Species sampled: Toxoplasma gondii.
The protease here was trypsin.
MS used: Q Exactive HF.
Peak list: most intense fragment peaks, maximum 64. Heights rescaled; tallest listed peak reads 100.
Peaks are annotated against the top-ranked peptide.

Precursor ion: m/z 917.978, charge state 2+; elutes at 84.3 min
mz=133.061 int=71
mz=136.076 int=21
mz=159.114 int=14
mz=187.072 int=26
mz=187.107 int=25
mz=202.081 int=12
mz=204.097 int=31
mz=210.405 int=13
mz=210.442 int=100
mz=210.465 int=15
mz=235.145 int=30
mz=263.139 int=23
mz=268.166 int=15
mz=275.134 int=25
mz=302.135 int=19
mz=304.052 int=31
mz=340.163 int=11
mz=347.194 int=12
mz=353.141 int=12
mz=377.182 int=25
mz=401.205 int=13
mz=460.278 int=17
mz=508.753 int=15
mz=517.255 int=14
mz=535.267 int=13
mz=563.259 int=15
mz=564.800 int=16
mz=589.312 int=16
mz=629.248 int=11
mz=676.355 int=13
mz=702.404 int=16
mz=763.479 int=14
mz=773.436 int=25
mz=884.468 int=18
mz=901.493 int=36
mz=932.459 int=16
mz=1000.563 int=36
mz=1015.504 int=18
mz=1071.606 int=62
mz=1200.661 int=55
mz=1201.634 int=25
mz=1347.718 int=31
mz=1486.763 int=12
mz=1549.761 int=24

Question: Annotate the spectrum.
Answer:
1071.606 y(10)
1200.661 y(11)
901.493 y(8)
1000.563 y(9)
1347.718 y(12)
187.107 b(2)
773.436 y(7)
1549.761 y(14)
302.135 internal SVD
884.468 y(8)-NH3
460.278 y(4)
702.404 y(6)
589.312 y(5)
268.166 b(3)-H2O
159.114 a(2)
401.205 b(4)
347.194 y(3)

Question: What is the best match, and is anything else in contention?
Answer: VSVDSFEAVQALELAEK, 0.99

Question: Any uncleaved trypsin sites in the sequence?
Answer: None present.

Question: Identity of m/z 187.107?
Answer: m/z 187.107 is due to b(2), that is, the first 2 residues (VS), charge 1+.